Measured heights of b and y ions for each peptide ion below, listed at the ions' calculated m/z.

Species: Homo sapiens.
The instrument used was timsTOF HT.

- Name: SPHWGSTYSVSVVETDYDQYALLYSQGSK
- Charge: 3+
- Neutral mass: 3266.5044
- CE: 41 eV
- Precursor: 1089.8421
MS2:
  291.1663 51% y3
  506.2569 35% y5
  629.3273 57% y11++
  669.3203 82% y6
  758.8570 67% b14++
  782.4043 55% y7
  895.4883 57% y8
  966.5255 31% y9
  1005.9395 66% b18++
  1083.5155 100% y19++
  1151.5004 62% b20++
  1189.5272 45% b11
  1243.5609 62% b22++
  1300.1030 79% b23++
  1372.6743 72% y12
  1381.6346 63% b24++
  1425.1506 41% b25++
  1516.7067 60% b14
END

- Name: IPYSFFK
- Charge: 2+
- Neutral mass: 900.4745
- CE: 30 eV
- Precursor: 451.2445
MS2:
  294.1812 61% y2
  441.2496 38% y3
  528.2817 74% y4
  691.3450 100% y5
  788.3978 70% y6
END

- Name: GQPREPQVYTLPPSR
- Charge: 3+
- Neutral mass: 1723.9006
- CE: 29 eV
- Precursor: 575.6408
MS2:
  359.2037 22% y3
  397.2012 31% b7++
  439.2412 23% b4
  446.7354 24% b8++
  456.2565 100% y4
  528.2671 27% b9++
  568.2838 16% b5
  569.3406 22% y5
  578.7909 21% b10++
  665.3365 13% b6
  670.3882 55% y6
  721.8912 26% y12++
  770.4175 55% y13++
  793.3951 21% b7
  833.4516 25% y7
  834.4468 17% y14++
  892.4636 31% b8
  932.5200 20% y8
  1156.5746 19% b10
END

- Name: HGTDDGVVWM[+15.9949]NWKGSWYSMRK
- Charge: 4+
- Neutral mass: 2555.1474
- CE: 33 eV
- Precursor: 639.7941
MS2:
  411.1623 39% b4
  521.2864 43% y4
  571.7924 79% y9++
  583.2107 78% b6
  682.2791 94% b7
  684.3497 100% y5
  721.8535 81% y11++
  781.3475 48% b8
  795.3712 40% y12++
  870.4291 32% y6
  888.4109 86% y13++
  937.9451 66% y14++
  1014.4825 47% y8
END

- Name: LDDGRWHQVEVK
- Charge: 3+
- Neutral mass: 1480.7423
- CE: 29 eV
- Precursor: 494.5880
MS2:
  246.1812 37% y2
  344.1452 35% b3
  375.2238 63% y3
  440.7067 59% b7++
  474.2922 41% y4
  504.7359 68% b8++
  541.2987 36% y8++
  557.2678 54% b5
  569.8094 100% y9++
  602.3508 53% y5
  618.7914 43% b10++
  627.3229 99% y10++
  684.8364 95% y11++
  739.4097 45% y6
  880.4060 65% b7
  1008.4646 35% b8
END